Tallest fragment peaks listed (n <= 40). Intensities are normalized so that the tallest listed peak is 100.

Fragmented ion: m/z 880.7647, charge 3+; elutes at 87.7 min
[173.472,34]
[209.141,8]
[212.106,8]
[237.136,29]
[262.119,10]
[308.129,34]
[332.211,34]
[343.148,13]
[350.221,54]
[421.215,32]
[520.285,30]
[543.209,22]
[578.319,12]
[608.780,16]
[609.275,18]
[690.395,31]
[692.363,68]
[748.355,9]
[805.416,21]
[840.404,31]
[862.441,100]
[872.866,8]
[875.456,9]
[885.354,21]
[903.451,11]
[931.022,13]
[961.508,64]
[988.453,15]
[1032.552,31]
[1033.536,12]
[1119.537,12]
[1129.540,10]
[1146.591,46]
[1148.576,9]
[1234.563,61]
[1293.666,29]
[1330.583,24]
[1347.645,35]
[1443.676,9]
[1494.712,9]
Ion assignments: 308.129 is y2 +C(+58.01)K | 421.215 is y3 +L | 520.285 is y4 +V | 690.395 is y6 +GI | 805.416 is y7 +D | 862.441 is y8 +G | 961.508 is y9 +V | 1032.552 is y10 +A | 1146.591 is y11 +N | 1293.666 is y12 +F | 237.136 is b2 +HV | 350.221 is b3 +I | 578.319 is b5 +PM | 692.363 is b6 +N | 903.451 is b8 +PN | 1119.537 is b10 +TD | 1234.563 is b11 +D | 1347.645 is b12 +L | 1494.712 is b13 +F | 840.404 is b15++ +NA | 332.211 is b3-H2O | 608.780 is b11-H2O++ | 609.275 is b11-NH3++ | 209.141 is a2 | 212.106 is internal NP | 262.119 is internal FN | 343.148 is internal PMN | 543.209 is internal PNTDD
Peptide: HVIPMNPNTDDLFNAVGDGIVLC(+58.01)K
Reliability: very high
Monoisotopic mass: 2639.2724 Da; Precursor mass error: -0.0 ppm; Share of listed intensity explained: 83%; Bonds covered: 17 of 23; Organism: Mus musculus; Precursor neutral mass: 2639.272 Da; Order not fixed by the main ion series: H1-V2, P4-M5, P7-N8, T9-D10, G19-I20, C23-K24

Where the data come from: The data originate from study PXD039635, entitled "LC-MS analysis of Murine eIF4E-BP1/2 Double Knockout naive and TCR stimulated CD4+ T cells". Organism(s): Mus musculus. Sorted naive CD4+ T cells lysed in RIPA, run into a stacking gel band, reduced, alkylated, trypsin digested; nanoLC (C18, 3 h gradient) on Orbitrap Fusion, HCD. Sample details: material: CD4+ T cells. Digestion: trypsin. The instrument was Orbitrap Fusion.